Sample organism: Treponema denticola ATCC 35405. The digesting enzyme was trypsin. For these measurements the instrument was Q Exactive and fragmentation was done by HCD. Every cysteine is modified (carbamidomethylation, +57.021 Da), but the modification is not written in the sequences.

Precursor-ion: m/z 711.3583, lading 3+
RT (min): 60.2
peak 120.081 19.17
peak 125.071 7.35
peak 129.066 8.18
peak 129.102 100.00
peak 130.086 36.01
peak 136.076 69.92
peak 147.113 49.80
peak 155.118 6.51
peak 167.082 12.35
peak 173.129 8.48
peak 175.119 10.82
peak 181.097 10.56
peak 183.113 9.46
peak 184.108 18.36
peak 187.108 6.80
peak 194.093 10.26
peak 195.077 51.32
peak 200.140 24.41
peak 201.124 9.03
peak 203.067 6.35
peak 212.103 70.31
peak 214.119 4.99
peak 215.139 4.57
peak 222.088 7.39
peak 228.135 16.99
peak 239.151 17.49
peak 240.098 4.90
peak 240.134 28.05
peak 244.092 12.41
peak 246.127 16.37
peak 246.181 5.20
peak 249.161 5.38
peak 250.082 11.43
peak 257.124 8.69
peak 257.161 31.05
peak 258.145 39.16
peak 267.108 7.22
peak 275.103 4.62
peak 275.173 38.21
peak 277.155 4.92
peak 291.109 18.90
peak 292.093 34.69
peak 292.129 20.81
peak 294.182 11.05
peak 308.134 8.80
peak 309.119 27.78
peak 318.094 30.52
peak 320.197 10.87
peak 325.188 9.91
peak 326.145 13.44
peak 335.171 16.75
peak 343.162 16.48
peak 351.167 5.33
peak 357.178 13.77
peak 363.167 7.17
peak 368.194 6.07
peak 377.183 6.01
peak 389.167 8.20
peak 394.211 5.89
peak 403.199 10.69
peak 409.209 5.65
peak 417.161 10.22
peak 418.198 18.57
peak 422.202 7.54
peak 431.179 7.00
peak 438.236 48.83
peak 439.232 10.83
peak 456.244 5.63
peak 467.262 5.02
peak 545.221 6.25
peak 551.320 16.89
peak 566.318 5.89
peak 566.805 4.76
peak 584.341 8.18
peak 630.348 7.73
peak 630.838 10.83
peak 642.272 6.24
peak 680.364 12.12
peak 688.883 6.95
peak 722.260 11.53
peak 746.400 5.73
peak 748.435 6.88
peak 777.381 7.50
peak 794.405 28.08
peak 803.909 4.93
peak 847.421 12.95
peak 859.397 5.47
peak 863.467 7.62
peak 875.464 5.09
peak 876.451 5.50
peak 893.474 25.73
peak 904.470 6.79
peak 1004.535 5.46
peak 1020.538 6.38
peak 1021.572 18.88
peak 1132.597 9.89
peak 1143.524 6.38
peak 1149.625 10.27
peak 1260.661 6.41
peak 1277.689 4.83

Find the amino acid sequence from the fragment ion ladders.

Precursor m/z 711.3583, charge 3+, neutral mass 2131.053 Da.

Series: y; read from: C-terminus; start: water plus a proton (19.018):
y1 147.113: +128.095 = K
y2 275.173: +128.060 = Q
y3 438.236: +163.063 = Y
y4 551.320: +113.084 = L/I
y5 680.364: +129.044 = E
y6 794.405: +114.041 = N
y7 893.474: +99.069 = V
y8 1021.572: +128.098 = K
y9 1149.625: +128.053 = Q
y10 1277.689: +128.064 = Q
Whole peptide (MH+) minus the last y ion: 854.37 = a stretch of undetermined residues

b fragments, read from the N-terminus, starting with one proton (1.007):
b2 212.103: +211.096 = a gap (could be N + P, in either order)
b3 326.145: +114.042 = N
b4 439.232: +113.087 = L/I

Joining the ladders at b 439.232 and y 1277.689: 416.15 = a stretch of undetermined residues

These steps get as far as {211.096}NL{416.15}QQKVNELYQK, leaving the gaps open. Mass does not tell L from I, so L stands for either.

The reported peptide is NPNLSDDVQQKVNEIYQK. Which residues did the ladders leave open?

NP accounts for the 211.096 gap (calc. 211.096).
SDDV accounts for the 416.15 gap (calc. 416.154).
Its calculated mass is 2131.055 Da, and the precursor gives 2131.053.

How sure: near certain
Fragment matches:
129.102  y1-H2O
130.086  y1-NH3
136.076  immonium Y
147.113  y1
173.129  int LS-CO
183.113  int LS-H2O
184.108  a2
194.093  b2-H2O
195.077  b2-NH3
200.140  int NL-CO
201.124  int LS
203.067  int SD
212.103  b2
214.119  int VN
228.135  int NL
244.092  int NE
249.161  int IY-CO
257.124  int QQ
257.161  y2-H2O
258.145  y2-NH3
275.173  y2
277.155  int IY
292.129  int YQ
308.134  b3-H2O
309.119  b3-NH3
318.094  int SDD
325.188  int PNL
326.145  b3
343.162  int DVQ
357.178  int NEI
417.161  int SDDV
422.202  b4-NH3
431.179  int LSDD
438.236  y3
439.232  b4
456.244  int VNEI
551.320  y4
566.318  y9-H2O^2+
566.805  y9-NH3^2+
630.348  y10-H2O^2+
630.838  y10-NH3^2+
642.272  int PNLSDD
680.364  y5
688.883  y11^2+
746.400  y12^2+
777.381  y6-NH3
794.405  y6
803.909  y13^2+
847.421  y14^2+
875.464  y7-H2O
876.451  y7-NH3
893.474  y7
1004.535  y8-NH3
1021.572  y8
1132.597  y9-NH3
1149.625  y9
1260.661  y10-NH3
1277.689  y10